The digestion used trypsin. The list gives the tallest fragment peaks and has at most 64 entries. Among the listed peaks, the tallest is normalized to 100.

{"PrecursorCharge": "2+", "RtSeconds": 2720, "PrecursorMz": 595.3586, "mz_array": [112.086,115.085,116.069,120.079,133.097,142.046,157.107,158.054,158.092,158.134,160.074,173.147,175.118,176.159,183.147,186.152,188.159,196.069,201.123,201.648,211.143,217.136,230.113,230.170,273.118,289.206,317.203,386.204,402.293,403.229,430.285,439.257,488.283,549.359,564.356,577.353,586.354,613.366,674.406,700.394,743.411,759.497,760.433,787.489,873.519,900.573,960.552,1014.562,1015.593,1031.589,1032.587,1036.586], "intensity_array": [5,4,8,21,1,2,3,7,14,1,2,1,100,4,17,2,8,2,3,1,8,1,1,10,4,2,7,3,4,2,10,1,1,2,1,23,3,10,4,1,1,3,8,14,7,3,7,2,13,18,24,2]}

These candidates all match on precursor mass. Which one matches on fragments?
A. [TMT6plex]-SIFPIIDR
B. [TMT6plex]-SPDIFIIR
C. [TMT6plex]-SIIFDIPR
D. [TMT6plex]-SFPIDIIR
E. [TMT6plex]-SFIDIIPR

[TMT6plex]-SIFPIIDR, option A.

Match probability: 99%
Peak assignments: y1 175.12 | y3 403.23 | y5 613.37 | y6 760.43 | y7 873.52 | b1 317.20 | b2 430.29 | b3 577.35 | b4 674.41 | b5 787.49 | b6 900.57 | b7 1015.59 | y1-H2O 157.11 | y1-NH3 158.09 | y2-NH3 273.12 | y3-NH3 386.20 | y6-NH3 743.41 | a1 289.21 | a2 402.29 | a3 549.36 | a5 759.50 | p-H2O^2+ 586.35 | PI-CO internal 183.15 | PI internal 211.14 | PIID internal 439.26 | imm. R-NH3 112.09 | imm. F 120.08 | intact tag 230.17